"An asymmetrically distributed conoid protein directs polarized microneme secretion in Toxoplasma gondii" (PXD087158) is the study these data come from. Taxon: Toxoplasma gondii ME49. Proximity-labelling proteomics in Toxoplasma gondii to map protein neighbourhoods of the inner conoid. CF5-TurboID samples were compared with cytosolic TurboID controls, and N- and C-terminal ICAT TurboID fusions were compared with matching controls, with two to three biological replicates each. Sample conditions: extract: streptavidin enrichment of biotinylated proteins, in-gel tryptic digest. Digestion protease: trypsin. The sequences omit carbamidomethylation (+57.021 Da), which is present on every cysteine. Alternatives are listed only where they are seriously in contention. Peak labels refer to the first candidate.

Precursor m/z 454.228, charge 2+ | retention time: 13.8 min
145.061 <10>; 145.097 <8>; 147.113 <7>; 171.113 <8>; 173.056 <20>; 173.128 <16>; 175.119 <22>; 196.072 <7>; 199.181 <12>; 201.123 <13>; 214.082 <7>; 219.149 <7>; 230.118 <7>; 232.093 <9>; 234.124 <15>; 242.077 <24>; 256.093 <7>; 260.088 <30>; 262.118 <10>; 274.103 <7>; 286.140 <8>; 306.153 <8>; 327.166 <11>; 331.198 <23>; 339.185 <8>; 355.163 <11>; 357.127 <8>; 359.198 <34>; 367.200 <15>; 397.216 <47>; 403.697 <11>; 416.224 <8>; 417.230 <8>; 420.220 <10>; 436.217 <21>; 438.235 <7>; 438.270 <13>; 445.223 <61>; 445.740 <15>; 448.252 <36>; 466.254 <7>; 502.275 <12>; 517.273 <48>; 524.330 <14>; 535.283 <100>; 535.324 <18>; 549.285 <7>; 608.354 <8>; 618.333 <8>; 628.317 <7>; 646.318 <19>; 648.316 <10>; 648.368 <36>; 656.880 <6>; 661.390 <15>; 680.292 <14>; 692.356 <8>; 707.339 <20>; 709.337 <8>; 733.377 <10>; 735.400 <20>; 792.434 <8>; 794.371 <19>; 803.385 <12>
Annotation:
mz,ion
175.119,y1
448.252,y4
535.283,y5
648.368,y6
735.400,y7
173.056,b2
260.088,b3
517.273,y5-H2O
359.198,y7-H2O^2+
242.077,b3-H2O
355.163,b4-H2O
145.061,a2
232.093,a3
445.223,p-H2O^2+
173.128,internal SL-CO
201.123,internal SL
Plausible peptides: {"DGSLSSSVR": 0.99}
Mods: none
Formula: C35H62N12O16
Monoisotopic mass: 906.4407 Da
Share of listed intensity explained: 47%
Cleavages seen: 5 of 8
Source protein: AP2 domain transcription factor AP2XI-2 (AP2XI2, A0A125YJB8)
Position in protein: 1950-1958
Neutral mass: 906.441 Da
Order not fixed by the main ion series: D1-G2, S6-V8